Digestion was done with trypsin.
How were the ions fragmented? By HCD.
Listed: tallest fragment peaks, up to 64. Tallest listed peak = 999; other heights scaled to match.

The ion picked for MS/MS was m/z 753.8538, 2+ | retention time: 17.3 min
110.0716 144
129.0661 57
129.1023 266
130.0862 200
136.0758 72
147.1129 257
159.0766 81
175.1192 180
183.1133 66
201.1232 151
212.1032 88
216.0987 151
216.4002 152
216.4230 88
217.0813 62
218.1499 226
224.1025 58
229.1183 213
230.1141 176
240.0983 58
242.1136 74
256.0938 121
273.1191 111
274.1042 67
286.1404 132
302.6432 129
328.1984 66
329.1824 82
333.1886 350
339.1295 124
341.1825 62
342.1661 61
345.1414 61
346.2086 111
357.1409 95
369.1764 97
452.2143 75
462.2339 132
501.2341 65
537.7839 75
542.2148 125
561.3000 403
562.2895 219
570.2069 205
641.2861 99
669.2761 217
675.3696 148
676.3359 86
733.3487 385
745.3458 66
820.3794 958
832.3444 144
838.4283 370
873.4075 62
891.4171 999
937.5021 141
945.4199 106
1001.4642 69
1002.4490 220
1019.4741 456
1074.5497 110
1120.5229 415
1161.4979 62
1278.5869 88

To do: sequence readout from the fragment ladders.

Precursor record: m/z 753.8538 | charge 2+ | neutral mass 1505.693 Da.

y series, read from the C-terminus, starting from water plus a proton (19.018):
y1 147.1129: +128.0951 = K
y2 218.1499: +71.0370 = A
y3 346.2086: +128.0587 = Q
y5 562.2895: +216.0809 = a gap that may be D + T, or E + S (this step gives no order)
y6 675.3696: +113.0801 = L/I
y7 838.4283: +163.0587 = Y
y8 937.5021: +99.0738 = V
y9 1074.5497: +137.0476 = H
Mass difference, last y ion to MH+: 432.15 = a gap (residues unknown)

The b ions, taken from the N-terminus, build up from a proton (1.007):
b2 216.0987: +215.0914 = a gap that may be N + T, or Q + S (this step gives no order)
b3 273.1191: +57.0204 = G
b5 570.2069: +297.0878 = a gap that may be C(+57.02) + H (this step gives no order)
b6 669.2761: +99.0692 = V
b7 832.3444: +163.0683 = Y
b8 945.4199: +113.0755 = L/I
b10 1161.4979: +216.0780 = a gap that may be D + T, or E + S (this step gives no order)
Taking water and the last b ion from MH+ leaves 327.19 = a gap (residues unknown)

Between the cleavages of b 273.1191 and y 1074.5497, by the precursor mass: 160.04 = C(+57.02)

Reading, N- to C-terminus: <gap 215.0914>GC[+57.0215]HVYL<gap 216.0780>QAK (unresolved stretches are given as masses). Read L as L or I.

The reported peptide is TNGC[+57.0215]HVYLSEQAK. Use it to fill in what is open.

- TN: calculated 215.091, observed 215.0914
- SE: calculated 216.075, observed 216.0780
Its calculated mass is 1505.693 Da, and the precursor gives 1505.693.

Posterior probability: 99%
Annotation:
147.11 → y1
218.15 → y2
346.21 → y3
562.29 → y5
675.37 → y6
838.43 → y7
937.50 → y8
1074.55 → y9
537.78 → y9++
216.10 → b2
273.12 → b3
570.21 → b5
669.28 → b6
832.34 → b7
945.42 → b8
1161.50 → b10
129.10 → y1-H2O
130.09 → y1-NH3
201.12 → y2-NH3
328.20 → y3-H2O
329.18 → y3-NH3
256.09 → b3-NH3
542.21 → a5
641.29 → a6
745.35 → parent-NH3++
345.14 → internal-SEQ
110.07 → imm(H)
136.08 → imm(Y)